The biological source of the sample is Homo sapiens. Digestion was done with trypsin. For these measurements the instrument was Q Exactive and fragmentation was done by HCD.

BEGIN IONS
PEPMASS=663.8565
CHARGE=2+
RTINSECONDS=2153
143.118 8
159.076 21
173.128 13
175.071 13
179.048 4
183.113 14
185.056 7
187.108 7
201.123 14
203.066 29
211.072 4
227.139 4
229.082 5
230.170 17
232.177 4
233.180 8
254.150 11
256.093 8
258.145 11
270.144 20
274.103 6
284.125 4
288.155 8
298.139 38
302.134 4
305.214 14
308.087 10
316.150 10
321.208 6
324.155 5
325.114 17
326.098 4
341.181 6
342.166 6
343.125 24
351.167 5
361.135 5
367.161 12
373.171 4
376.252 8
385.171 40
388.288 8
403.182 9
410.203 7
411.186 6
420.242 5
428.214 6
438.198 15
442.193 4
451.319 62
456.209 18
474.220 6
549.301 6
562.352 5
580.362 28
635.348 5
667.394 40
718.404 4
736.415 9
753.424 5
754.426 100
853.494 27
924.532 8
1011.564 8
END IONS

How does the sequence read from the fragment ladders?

A precursor at m/z 663.8565 with charge 2+ means a neutral mass of 1325.698 Da.

y-ion series, C-terminus onward, starting at 19.018 (water plus a proton):
y1 451.319: +432.301 = K(+304.21)
y2 580.362: +129.043 = E
y3 667.394: +87.032 = S
y4 754.426: +87.032 = S
y5 853.494: +99.068 = V
y6 924.532: +71.038 = A
y7 1011.564: +87.032 = S
From the end of the y ladder to the whole peptide (MH+): 315.14 = a gap consistent with E + W

b-ion series, N-terminus onward, starting at 1.007 (a proton):
b2 203.066: +202.059 = a gap consistent with A + M, or D + S
b3 316.150: +113.084 = L/I
b4 403.182: +87.032 = S
b5 474.220: +71.038 = A

Combined: [202.059 Da]LSAVSSEK[TMTpro]. These steps give only the mass of each gap. Mass does not tell L from I, so L stands for either.

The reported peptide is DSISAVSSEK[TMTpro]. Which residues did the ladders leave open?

Gap 202.059 -> DS (202.059)
The peptide's calculated mass is 1325.700 Da.

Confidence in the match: very high
Fragment annotation: 451.319 y1, 580.362 y2, 667.394 y3, 754.426 y4, 853.494 y5, 924.532 y6, 1011.564 y7, 203.066 b2, 316.150 b3, 403.182 b4, 474.220 b5, 562.352 y2-H2O, 736.415 y4-H2O, 185.056 b2-H2O, 298.139 b3-H2O, 385.171 b4-H2O, 456.209 b5-H2O, 175.071 a2, 288.155 a3, 159.076 internal SA, 173.128 internal SI-CO, 183.113 internal SI-H2O, 187.108 internal VS, 201.123 internal SI, 258.145 internal SAV, 305.214 tag ion